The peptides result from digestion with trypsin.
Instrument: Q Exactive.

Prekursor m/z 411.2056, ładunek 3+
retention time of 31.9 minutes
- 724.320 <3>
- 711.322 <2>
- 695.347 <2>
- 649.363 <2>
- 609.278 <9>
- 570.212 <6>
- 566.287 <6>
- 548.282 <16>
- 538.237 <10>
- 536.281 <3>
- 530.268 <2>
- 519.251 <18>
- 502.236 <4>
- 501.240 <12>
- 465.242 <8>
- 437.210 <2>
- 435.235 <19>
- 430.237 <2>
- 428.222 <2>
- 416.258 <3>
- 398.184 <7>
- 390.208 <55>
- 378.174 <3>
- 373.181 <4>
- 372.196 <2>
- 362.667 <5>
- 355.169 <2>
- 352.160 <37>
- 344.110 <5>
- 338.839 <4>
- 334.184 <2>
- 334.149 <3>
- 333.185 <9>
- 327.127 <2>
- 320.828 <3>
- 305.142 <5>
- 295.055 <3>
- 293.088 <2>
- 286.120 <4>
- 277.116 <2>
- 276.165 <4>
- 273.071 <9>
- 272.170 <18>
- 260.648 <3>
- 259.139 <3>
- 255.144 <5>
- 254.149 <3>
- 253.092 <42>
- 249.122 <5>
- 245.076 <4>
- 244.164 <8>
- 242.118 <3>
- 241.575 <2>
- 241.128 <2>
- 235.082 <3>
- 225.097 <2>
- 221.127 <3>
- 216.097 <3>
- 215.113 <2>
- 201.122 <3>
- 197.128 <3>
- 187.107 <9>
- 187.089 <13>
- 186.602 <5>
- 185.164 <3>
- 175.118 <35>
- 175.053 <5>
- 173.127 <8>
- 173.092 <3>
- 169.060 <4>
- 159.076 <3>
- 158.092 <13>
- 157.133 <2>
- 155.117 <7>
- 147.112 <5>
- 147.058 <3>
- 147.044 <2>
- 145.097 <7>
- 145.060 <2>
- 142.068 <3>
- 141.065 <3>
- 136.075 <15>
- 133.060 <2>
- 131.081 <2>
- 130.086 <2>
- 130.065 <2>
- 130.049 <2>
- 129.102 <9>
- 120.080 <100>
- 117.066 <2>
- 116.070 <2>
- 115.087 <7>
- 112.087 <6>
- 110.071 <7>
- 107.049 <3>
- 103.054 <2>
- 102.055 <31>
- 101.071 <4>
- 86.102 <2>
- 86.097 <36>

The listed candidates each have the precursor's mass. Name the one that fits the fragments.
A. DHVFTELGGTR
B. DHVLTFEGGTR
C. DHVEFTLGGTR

B

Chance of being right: 0.99
Peaks accounted for: 86.097 [imm L/I], 102.055 [imm E], 110.071 [imm H], 112.087 [imm R-NH3], 120.080 [imm F], 131.081 [GT-CO internal], 141.065 [GT-H2O internal], 158.092 [y1-NH3], 159.076 [GT internal], 175.118 [y1], 186.602 [y4-H2O 2+], 216.097 [GGT internal], 221.127 [TF-CO internal], 225.097 [a2], 235.082 [b2-H2O], 249.122 [TF internal], 253.092 [b2], 259.139 [y2-NH3], 276.165 [y2], 277.116 [FE internal], 333.185 [y3], 334.149 [b3-H2O], 352.160 [b3], 372.196 [y4-H2O], 373.181 [y4-NH3], 390.208 [y4], 465.242 [b4], 501.240 [y5-H2O], 519.251 [y5], 548.282 [b5-H2O], 566.287 [b5], 695.347 [b6-H2O]